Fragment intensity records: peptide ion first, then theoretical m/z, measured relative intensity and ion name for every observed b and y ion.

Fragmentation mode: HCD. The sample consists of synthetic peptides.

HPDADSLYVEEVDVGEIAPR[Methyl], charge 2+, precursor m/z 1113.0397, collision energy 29
235.119 999 b2+
286.187 170 y2+
421.183 60 b4+
656.373 90 y6+
736.326 80 b7+
755.441 380 y7+
870.468 100 y8+
899.389 100 b8+
969.536 90 y9+
998.458 180 b9+
1044.510 539 y19++
1098.579 110 y10+
1227.622 330 y11+
1326.690 280 y12+
1470.638 70 b13+
1489.753 340 y13+
1990.960 110 y18+

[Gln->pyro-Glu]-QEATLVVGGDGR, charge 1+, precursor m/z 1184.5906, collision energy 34
175.119 100 y1+
232.140 999 y2+
347.167 40 y3+
413.167 100 b4+
461.210 30 y5+
526.251 170 b5+
560.279 40 y6+
625.319 160 b6+
724.388 20 b7+
873.479 20 y9+
944.516 110 y10+

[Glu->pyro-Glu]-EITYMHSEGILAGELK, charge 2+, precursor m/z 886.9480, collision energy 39
147.113 999 y1+
225.123 280 b2+
260.197 979 y2+
326.171 679 b3+
389.239 210 y3+
446.261 470 y4+
489.234 579 b4+
517.298 360 y5+
572.261 120 b10++
577.314 120 y11++
620.275 70 b5+
630.382 260 y6+
757.334 450 b6+
800.488 90 y8+
844.366 240 b7+
973.408 250 b8+
1016.562 320 y10+
1030.430 829 b9+
1143.514 539 b10+
1153.621 150 y11+
1256.598 150 b11+

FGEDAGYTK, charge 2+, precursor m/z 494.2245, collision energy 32
147.113 110 y1+
205.097 500 b2+
248.160 340 y2+
334.140 70 b3+
411.224 120 y3+
449.167 40 b4+
468.245 260 y4+
539.282 410 y5+
654.309 380 y6+
783.352 320 y7+
840.373 999 y8+

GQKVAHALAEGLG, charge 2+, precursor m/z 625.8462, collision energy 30
186.087 160 b2+
189.123 170 y2+
246.145 60 y3+
311.177 40 b6++
346.696 100 b7++
375.187 70 y4+
403.238 150 b8++
413.251 90 b4+
438.756 190 b9++
446.225 60 y5+
484.288 80 b5+
503.277 230 b10++
531.788 999 b11++
588.330 280 b12++
621.347 130 b6+
692.384 240 b7+
767.405 70 y8+
805.468 240 b8+
838.442 70 y9+
876.505 200 b9+
937.510 60 y10+
1005.548 220 b10+
1062.569 360 b11+
1065.605 80 y11+

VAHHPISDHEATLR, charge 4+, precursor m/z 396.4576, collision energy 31
171.113 119 b2+
175.119 262 y1+
195.129 12 y3++
223.119 24 b4++
248.138 12 b7+++
288.203 95 y2+
308.172 250 b3+
332.167 36 b9+++
363.698 345 y6++
375.181 24 b10+++
380.200 166 y10+++
389.251 285 y3+
421.212 71 y7++
425.886 190 y11+++
429.217 48 b8++
445.231 131 b4+
460.288 701 y4+
464.728 476 y8++
471.573 214 y12+++
495.252 238 y13+++
497.746 48 b9++
521.270 274 y9++
569.796 999 y10++
589.330 476 y5+
638.326 262 y11++
726.389 178 y6+
841.416 59 y7+
857.426 36 b8+
928.448 274 y8+
1041.532 83 y9+
1138.585 59 y10+

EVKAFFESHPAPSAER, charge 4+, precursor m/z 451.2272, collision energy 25
175.119 110 y1+
188.103 61 y3++
229.118 12 b2+
280.145 463 y5++
304.162 292 y2+
364.190 134 y7++
375.199 585 y3+
409.863 207 y11+++
415.208 12 b11+++
428.250 24 b4+
432.720 134 y8++
458.886 24 y12+++
462.231 621 y4+
476.236 426 y9++
525.263 158 y14+++
538.264 49 b9++
540.757 999 y10++
559.283 585 y5+
575.319 61 b5+
614.291 804 y11++
622.309 158 b11++
630.321 37 y6+
687.826 24 y12++
723.344 24 y13++
727.373 426 y7+

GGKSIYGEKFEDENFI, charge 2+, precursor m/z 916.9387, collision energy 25
132.102 10 y1+
243.145 130 b3+
279.170 210 y2+
330.177 140 b4+
393.213 60 y3+
443.261 280 b5+
522.256 30 y4+
598.801 10 b11++
606.325 250 b6+
656.314 110 b12++
663.346 40 b7+
720.836 130 b13++
766.325 30 y6+
777.857 629 b14++
792.389 140 b8+
851.391 999 b15++
859.917 50 y14++
913.394 40 y7+
920.484 110 b9+
1041.489 80 y8+
1067.552 70 b10+
1170.531 20 y9+
1196.595 110 b11+
1227.553 210 y10+
1311.622 110 b12+
1390.616 210 y11+
1440.664 110 b13+
1503.700 40 y12+
1554.707 80 b14+
1590.732 70 y13+

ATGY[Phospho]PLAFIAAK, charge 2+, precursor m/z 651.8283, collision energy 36
147.113 160 y1+
173.092 130 b2+
218.150 170 y2+
230.114 60 b3+
289.187 300 y3+
402.271 250 y4+
415.760 390 y8++
473.143 130 b4+
549.340 270 y5+
565.786 20 y10++
570.196 10 b5+
616.310 30 y11++
620.377 420 y6+
683.280 20 b6+
733.461 180 y7+
754.317 20 b7+
830.513 999 y8+
901.386 40 b8+
1073.543 60 y9+
1130.565 90 y10+

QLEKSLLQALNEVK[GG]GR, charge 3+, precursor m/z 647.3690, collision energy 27
175.119 20 y1+
232.140 170 y2+
242.150 100 b2+
287.177 20 y4++
351.698 10 y5++
371.193 30 b3+
406.747 30 b7++
408.720 140 y6++
465.262 90 y7++
470.777 90 b8++
474.278 270 y3+
499.287 20 b4+
500.780 70 y8++
506.295 320 b9++
562.837 80 b10++
564.810 30 y9++
573.347 390 y4+
619.859 40 b11++
621.352 20 y10++
684.380 120 b12++
699.404 50 b6+
702.389 320 y5+
721.410 20 y12++
733.914 10 b13++
785.457 30 y13++
812.488 80 b7+
816.432 999 y6+
849.979 130 y14++
854.983 30 b14++
906.521 40 y15++
929.516 230 y7+
1000.553 210 y8+
1011.583 130 b9+
1124.667 40 b10+
1128.612 30 y9+

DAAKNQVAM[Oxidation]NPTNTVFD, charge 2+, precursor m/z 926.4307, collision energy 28
187.071 49 b2+
258.108 62 b3+
281.113 567 y2+
380.182 74 y3+
386.203 86 b4+
481.229 25 y4+
500.246 123 b5+
530.248 62 b10++
578.774 25 b11++
628.305 259 b6+
629.298 136 b12++
686.320 74 b13++
727.373 666 b7+
736.844 999 b14++
786.378 136 b15++
793.373 382 y7+
798.410 197 b8+
859.912 86 b16++
907.416 111 y8+
945.446 345 b9+
1054.451 37 y9+
1059.489 629 b10+
1125.488 123 y10+
1224.557 37 y11+
1257.589 148 b12+
1371.632 123 b13+
1472.680 62 b14+
1571.748 49 b15+